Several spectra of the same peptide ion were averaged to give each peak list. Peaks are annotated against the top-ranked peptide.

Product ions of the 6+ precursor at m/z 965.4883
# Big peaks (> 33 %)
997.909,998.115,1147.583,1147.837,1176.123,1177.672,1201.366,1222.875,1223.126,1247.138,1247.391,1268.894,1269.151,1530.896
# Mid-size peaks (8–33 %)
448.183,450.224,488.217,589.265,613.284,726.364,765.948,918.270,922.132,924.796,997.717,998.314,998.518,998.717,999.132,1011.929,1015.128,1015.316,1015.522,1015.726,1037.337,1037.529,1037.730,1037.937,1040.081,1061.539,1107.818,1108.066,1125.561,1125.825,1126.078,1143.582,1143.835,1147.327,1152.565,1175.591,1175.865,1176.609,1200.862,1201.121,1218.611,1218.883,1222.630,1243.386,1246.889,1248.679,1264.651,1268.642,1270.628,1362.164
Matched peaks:
450.224 y(4)
488.217 b(4)
589.265 b(5)
613.284 y(5)
726.364 y(6)
765.948 y(14)++
1175.591 b(33)+++
1177.672 y(10)
1201.121 y(20)++
1248.679 y(11)
1268.642 b(24)++
1269.151 b(24)++ iso1
1530.896 y(14)
Suggested sequence: DIQMTQSPSTLSASVGDRVTITC[Carbamidomethyl]SASSRVGYMHWYQQKPGKAPKLLIYDTSK
Confidence: toss-up, 60%

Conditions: Spectra were acquired by HCD fragmentation.